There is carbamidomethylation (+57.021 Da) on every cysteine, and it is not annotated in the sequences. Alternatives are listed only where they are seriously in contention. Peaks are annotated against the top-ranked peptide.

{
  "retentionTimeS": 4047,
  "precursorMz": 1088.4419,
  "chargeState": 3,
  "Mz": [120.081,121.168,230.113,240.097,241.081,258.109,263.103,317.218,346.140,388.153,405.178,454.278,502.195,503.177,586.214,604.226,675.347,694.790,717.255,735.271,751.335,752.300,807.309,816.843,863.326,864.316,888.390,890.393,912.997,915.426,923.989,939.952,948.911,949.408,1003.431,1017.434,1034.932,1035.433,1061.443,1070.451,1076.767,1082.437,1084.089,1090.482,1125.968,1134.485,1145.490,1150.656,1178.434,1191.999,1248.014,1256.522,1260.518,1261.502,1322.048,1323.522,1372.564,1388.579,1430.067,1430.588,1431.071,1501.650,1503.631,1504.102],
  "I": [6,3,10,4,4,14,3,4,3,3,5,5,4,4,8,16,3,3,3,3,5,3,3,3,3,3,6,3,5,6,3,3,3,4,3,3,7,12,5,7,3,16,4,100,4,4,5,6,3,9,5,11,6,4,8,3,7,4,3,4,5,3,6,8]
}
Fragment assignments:
| m/z | ion |
|---|---|
| 120.081 | imm. F |
| 230.113 | a2 |
| 240.097 | b2-H2O |
| 241.081 | b2-NH3 |
| 258.109 | b2 |
| 263.103 | int FD |
| 317.218 | y3 |
| 388.153 | b3-NH3 |
| 405.178 | b3 |
| 454.278 | y4 |
| 502.195 | b4-H2O |
| 503.177 | b4-NH3 |
| 604.226 | b5-NH3 |
| 694.790 | y12 2+ |
| 735.271 | b6-NH3 |
| 751.335 | y13 2+ |
| 752.300 | b6 |
| 863.326 | b7-H2O |
| 864.316 | b7-NH3 |
| 888.390 | y8 |
| 948.911 | y16 2+ |
| 949.408 | y16 2+ isotope |
| 1017.434 | y9 |
| 1034.932 | y18 2+ |
| 1035.433 | y18 2+ isotope |
| 1061.443 | y19-H2O 2+ |
| 1070.451 | y19 2+ |
| 1082.437 | precursor-H2O 3+ |
| 1125.968 | y20-NH3 2+ |
| 1134.485 | y20 2+ |
| 1145.490 | y10 |
| 1178.434 | b10-NH3 |
| 1191.999 | y21 2+ |
| 1248.014 | y22-NH3 2+ |
| 1256.522 | y22 2+ |
| 1260.518 | y11 |
| 1322.048 | y23 2+ |
| 1372.564 | y24 2+ |
| 1388.579 | y12 |
| 1430.067 | y25 2+ |
| 1501.650 | y13 |
Sequences that fit:
* QEFDTMEDQAGDYTMLQDQEGDM(+15.99)DHGLK: 0.99
Elemental formula: C133H199N35O55S3 | Calculated mass: 3262.3013 Da | Cleavages seen: 18 of 27 | Order not fixed by the main ion series: Q1-E2, G11-D12, Y13-M15, G21-D24, G26-K28

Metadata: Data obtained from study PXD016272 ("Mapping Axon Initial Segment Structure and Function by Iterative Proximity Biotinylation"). Sampled organism(s): Rattus norvegicus. Recorded for this sample: strain: Sprague-Dawley; material: primary hippocampal neurons; extract: streptavidin pull-down of biotinylated proteins. Cleavage enzyme: trypsin. Fragmentation type: HCD.